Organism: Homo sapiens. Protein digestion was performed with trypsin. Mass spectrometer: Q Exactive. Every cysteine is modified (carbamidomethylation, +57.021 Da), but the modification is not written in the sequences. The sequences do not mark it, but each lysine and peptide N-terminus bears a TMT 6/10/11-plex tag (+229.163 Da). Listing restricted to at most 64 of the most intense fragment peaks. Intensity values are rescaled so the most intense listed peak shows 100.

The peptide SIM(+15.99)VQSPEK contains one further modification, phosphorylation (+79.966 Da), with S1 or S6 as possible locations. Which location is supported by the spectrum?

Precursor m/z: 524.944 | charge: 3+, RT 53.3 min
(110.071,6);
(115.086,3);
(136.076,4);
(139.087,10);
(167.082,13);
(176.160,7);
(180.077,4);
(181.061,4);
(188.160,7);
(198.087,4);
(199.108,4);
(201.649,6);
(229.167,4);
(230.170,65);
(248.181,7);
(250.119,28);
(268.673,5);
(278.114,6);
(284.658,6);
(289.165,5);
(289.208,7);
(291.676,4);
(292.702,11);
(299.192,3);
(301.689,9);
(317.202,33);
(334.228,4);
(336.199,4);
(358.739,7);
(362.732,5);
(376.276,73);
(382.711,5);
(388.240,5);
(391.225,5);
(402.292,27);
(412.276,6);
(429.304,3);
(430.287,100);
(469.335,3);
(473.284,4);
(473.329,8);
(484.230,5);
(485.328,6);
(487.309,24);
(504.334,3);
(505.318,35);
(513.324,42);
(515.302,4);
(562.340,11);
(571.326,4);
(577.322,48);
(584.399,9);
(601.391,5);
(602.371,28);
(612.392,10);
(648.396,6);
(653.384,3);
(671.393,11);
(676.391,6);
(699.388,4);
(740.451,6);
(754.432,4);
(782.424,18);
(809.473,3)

A modification at S6 accounts for b_1 at 317.202, b_2 at 430.287 and b_3 at 577.322, whereas one at S1 does not. SIM(+15.99)VQS(+79.97)PEK, with S6 as the site.

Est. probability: 99%
Fragment ions: 430.287 = b_2, 376.276 = y_1, 230.170 = tag ion, 577.322 = b_3, 513.324 = b_3-CH4SO, 505.318 = y_2, 317.202 = b_1, 602.371 = y_3, 402.292 = a_2, 487.309 = y_2-H2O, 671.393 = y_4-H3PO4, 612.392 = b_4-CH4SO, 301.689 = y_3(2+), 289.208 = a_1, 676.391 = b_4, 412.276 = b_2-H2O, 740.451 = b_5-CH4SO, 648.396 = a_4, 336.199 = y_4-H3PO4(2+)